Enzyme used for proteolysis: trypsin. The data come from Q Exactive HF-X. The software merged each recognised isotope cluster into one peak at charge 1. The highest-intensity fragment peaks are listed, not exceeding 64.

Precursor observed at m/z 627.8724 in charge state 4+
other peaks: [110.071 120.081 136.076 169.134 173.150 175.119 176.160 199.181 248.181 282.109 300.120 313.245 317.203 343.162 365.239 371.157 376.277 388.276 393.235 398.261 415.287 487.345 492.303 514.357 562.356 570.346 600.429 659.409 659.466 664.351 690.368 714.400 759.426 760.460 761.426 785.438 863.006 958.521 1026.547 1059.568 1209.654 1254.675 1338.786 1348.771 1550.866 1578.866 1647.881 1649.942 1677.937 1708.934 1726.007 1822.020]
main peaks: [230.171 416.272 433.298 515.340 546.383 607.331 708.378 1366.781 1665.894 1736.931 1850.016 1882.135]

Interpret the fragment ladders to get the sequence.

The precursor is at m/z 627.8724, its charge is 4+, and its neutral mass is 2507.460 Da.

In the y series, reading runs from the C-terminus and begins at water plus a proton (19.018):
y1 376.277: +357.259 = K(+229.16)
y2 433.298: +57.021 = G
y3 546.383: +113.085 = L/I
y4 659.466: +113.083 = L/I
Subtracting the last y ion from MH+: 1849.00 = a gap, left open

b series, read from the N-terminus, beginning at a proton (1.007):
b1 393.235: +392.228 = Y with the terminal +229.16
b2 492.303: +99.068 = V
b3 607.331: +115.028 = D
b4 708.378: +101.047 = T
b? 1366.781: +658.403 = a gap, left open
b? 1550.866: +184.085 = a mass that would fit P + S
b? 1665.894: +115.028 = D
b? 1736.931: +71.037 = A
b? 1850.016: +113.085 = L/I

The steps fix (tmt)-YVDT{658.403}{184.085}DALLLGK(tmt), where a mass stands for residues that they leave open. Each L may be isoleucine.

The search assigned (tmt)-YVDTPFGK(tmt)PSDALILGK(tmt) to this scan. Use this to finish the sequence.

- PFGK(tmt): calculated 658.401, observed 658.403
- PS: calculated 184.085, observed 184.085
Total: 2507.461 Da calculated, 2507.460 Da from the precursor.

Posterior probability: 0.99
Ions assigned: 120.08 is imm F; 136.08 is imm Y; 230.17 is tag ion; 282.11 is PSD-H2O internal; 300.12 is PSD internal; 365.24 is a(1); 371.16 is PSDA internal; 376.28 is y(1); 393.24 is b(1); 415.29 is y(2)-H2O; 416.27 is y(2)-NH3; 433.30 is y(2); 492.30 is b(2); 546.38 is y(3); 562.36 is FGK(tmt) internal; 607.33 is b(3); 659.41 is PFGK(tmt) internal; 659.47 is y(4); 690.37 is b(4)-H2O; 708.38 is b(4); 1338.79 is a(8); 1348.77 is b(8)-H2O; 1366.78 is b(8); 1550.87 is b(10); 1647.88 is b(11)-H2O; 1665.89 is b(11); 1708.93 is a(12); 1736.93 is b(12); 1822.02 is a(13); 1850.02 is b(13)